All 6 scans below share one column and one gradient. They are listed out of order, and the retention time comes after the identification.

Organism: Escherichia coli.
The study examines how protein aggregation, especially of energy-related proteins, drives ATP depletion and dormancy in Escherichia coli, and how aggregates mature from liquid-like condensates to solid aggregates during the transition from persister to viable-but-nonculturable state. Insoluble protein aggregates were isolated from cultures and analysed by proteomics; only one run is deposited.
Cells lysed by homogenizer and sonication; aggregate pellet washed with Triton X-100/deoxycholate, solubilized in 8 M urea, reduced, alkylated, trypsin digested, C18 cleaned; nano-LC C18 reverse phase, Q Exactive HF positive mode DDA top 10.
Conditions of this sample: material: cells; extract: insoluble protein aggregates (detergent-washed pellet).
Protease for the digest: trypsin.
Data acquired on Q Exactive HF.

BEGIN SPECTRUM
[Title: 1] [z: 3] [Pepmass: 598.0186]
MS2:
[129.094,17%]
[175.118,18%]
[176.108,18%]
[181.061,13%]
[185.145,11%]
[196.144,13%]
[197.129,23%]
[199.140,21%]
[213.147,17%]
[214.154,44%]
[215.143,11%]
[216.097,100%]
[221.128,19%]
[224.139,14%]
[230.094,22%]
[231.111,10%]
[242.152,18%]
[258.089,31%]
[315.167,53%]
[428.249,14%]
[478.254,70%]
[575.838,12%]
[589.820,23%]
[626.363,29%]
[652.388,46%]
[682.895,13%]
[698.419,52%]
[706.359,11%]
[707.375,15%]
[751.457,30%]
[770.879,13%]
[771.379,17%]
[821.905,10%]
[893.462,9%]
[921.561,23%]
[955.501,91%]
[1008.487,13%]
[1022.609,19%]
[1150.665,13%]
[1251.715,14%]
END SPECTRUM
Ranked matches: {"SQVLITGATGLVGGHLLR": 0.99}
Fragment ions:
216.097 b2
315.167 b3
652.388 y6
751.457 y7
626.363 y13++
921.561 y9
1022.609 y10
175.118 y1
428.249 b4
1251.715 y13
1150.665 y12
575.838 y12++
RT: 35.5 min

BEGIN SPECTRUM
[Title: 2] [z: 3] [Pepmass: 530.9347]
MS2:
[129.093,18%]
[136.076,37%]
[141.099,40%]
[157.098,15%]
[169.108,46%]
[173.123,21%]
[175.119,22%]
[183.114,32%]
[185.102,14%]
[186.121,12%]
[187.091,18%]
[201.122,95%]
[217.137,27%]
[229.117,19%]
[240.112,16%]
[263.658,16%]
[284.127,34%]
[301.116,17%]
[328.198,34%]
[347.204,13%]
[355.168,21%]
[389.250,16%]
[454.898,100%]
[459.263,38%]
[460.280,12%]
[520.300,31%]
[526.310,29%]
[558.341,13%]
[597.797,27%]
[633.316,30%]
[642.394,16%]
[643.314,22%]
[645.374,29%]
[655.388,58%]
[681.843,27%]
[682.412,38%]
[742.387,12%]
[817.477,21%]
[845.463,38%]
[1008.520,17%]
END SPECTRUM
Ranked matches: {"EVPADAYYGVHTLR": 0.99}
Fragment ions:
454.898 y12+++
201.122 a2
845.463 y7
136.076 immonium Y
633.316 y11++
526.310 y4
597.797 y10++
681.843 y12++
175.119 y1
229.117 b2
1008.520 y8
263.658 y4++
389.250 y3
186.121 y3-H2O++
RT: 30.4 min

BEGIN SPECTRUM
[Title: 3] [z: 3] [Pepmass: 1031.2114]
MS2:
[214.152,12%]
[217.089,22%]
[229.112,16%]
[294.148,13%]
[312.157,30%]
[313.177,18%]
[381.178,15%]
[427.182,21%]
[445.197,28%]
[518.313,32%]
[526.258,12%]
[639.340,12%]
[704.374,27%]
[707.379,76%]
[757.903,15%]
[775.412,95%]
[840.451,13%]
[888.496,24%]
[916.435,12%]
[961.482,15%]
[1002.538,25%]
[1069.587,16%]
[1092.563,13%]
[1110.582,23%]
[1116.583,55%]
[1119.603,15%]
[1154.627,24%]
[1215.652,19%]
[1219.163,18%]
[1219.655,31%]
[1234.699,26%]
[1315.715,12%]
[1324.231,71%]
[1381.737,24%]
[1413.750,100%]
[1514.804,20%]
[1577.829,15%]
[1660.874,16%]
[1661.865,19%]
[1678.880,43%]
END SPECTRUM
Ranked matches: {"ESIDPIEAVRPAWLTPTVNNIAADLMVR": 0.99}
Fragment ions:
1413.750 y13
775.412 y7
707.379 y13++
1324.231 y24++
1116.583 y10
1678.880 b15
518.313 y4
1219.655 y22++ 13C
312.157 b3-H2O
445.197 b4
704.374 y6
1002.538 y9
888.496 y8
1154.627 y21++
1381.737 y25++
1110.582 b10
427.182 b4-H2O
1514.804 y14
1215.652 y11
1661.865 b15-NH3
1219.163 y22++
1660.874 b15-H2O
1069.587 y19++
757.903 y14++
1577.829 b14
1092.563 b10-H2O
1315.715 y24-NH3++
RT: 43.2 min

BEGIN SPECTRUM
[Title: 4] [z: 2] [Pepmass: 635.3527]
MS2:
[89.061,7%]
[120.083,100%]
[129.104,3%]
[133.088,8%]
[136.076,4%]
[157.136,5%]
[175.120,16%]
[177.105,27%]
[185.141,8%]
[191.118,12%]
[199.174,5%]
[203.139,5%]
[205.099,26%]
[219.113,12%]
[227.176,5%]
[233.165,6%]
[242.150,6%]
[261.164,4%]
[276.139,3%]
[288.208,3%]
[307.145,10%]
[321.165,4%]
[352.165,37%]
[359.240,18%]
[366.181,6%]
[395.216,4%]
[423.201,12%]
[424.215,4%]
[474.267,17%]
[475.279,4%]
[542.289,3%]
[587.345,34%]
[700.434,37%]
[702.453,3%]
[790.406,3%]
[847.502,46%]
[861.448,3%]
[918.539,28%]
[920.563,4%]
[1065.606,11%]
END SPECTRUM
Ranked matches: {"GFFAFILDALR": 0.99}
Fragment ions:
120.083 immonium F
847.502 y7
700.434 y6
352.165 b3
587.345 y5
918.539 y8
205.099 b2
359.240 y3
474.267 y4
175.120 y1
423.201 b4
219.113 int FA
191.118 int FA-CO
1065.606 y9
366.181 int FFA
227.176 int IL
RT: 44.3 min

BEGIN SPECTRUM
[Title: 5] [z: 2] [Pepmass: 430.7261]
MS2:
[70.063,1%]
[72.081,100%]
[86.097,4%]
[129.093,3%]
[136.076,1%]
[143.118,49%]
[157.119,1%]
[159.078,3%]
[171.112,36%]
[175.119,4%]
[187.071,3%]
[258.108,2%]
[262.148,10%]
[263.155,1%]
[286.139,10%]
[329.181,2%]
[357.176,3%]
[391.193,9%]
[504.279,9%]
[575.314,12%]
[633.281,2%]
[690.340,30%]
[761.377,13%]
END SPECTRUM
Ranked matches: {"VADAIESR": 0.99}
Fragment ions:
72.081 immonium V
143.118 a2
171.112 b2
690.340 y6
761.377 y7
575.314 y5
286.139 b3
262.148 y2
391.193 y3
504.279 y4
86.097 immonium L/I
175.119 y1
187.071 int AD
357.176 b4
258.108 int ADA
329.181 a4
RT: 19.8 min

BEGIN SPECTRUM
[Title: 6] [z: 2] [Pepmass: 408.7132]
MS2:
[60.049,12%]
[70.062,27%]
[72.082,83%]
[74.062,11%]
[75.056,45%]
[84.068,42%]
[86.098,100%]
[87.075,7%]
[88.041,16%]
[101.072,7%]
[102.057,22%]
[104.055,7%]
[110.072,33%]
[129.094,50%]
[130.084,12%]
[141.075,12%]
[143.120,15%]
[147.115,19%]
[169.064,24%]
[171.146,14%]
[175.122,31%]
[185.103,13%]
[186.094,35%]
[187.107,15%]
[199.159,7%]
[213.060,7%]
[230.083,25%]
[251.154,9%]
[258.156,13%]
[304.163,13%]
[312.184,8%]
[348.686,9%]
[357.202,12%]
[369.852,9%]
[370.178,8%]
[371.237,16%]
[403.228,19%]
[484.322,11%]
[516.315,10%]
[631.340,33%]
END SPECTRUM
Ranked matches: {"GQDLVER": 0.99}
Fragment ions:
86.098 immonium L/I
72.082 immonium V
631.340 y5
175.122 y1
169.064 b2-NH3
102.057 immonium E
403.228 y3
88.041 immonium D
304.163 y2
516.315 y4
101.072 immonium Q
RT: 20.2 min